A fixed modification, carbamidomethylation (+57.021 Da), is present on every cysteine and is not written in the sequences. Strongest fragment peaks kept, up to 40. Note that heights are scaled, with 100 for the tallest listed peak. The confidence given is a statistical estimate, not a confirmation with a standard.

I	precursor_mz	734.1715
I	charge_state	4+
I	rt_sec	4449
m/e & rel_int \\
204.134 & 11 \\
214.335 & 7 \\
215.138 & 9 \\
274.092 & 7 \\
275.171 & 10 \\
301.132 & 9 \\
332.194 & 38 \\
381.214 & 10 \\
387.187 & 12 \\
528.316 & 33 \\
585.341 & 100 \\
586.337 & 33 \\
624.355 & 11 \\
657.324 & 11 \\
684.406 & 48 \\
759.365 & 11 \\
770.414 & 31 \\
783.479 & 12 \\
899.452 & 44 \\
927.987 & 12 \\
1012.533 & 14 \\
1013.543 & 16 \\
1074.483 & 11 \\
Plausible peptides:
1. ALDSPTLQGLSFIARPGELLAVVGPVGAGK (0.90)
Mods: none
Intensity explained: 55%
Species: Mus musculus
Marked peaks:
| m/z | ion |
|---|---|
| 204.134 | y2 |
| 215.138 | internal TL |
| 275.171 | y3 |
| 332.194 | y4 |
| 387.187 | b4 |
| 528.316 | y6 |
| 585.341 | y7 |
| 684.406 | y8 |
| 783.479 | y9 |

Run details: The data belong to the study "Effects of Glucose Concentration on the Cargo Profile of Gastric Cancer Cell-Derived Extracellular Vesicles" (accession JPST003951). Sample species: Mus musculus. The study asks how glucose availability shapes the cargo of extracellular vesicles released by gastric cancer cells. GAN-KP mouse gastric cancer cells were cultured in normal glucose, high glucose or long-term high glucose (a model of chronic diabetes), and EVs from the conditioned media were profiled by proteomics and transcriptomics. Sample details: strain: GAN-KP gastric cancer cells; material: extracellular vesicles from conditioned medium. Digestion enzyme: trypsin. The peptides were measured on Q Exactive.